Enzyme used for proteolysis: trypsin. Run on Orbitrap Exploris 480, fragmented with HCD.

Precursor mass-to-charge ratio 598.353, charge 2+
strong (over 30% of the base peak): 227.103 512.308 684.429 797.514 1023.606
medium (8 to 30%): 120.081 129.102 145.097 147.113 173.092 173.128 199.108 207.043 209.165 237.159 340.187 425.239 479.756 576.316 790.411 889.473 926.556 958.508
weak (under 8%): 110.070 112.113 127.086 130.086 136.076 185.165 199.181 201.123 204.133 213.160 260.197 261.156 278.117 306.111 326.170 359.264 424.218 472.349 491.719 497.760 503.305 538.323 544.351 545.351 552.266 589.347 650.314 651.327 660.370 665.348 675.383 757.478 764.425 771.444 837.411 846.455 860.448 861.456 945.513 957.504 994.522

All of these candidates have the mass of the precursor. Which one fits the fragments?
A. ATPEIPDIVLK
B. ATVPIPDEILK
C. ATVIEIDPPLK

ATPEIPDIVLK, option A. Matching b and y ions: 10 for A, 5 for B and 5 for C.

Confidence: firm, 99%
Assignments: [(147.113, "y1"), (260.197, "y2"), (359.264, "y3"), (472.349, "y4"), (684.429, "y6"), (797.514, "y7"), (926.556, "y8"), (1023.606, "y9"), (512.308, "y9++"), (173.092, "b2"), (129.102, "y1-H2O"), (130.086, "y1-NH3"), (503.305, "y9-H2O++"), (145.097, "a2"), (589.347, "precursor-H2O++"), (185.165, "internal IV-CO"), (199.108, "internal TP"), (213.160, "internal IV"), (227.103, "internal PE"), (326.170, "internal IPD"), (340.187, "internal PEI"), (425.239, "internal PDIV"), (538.323, "internal PDIVL"), (552.266, "internal PEIPD"), (665.348, "internal PEIPDI")]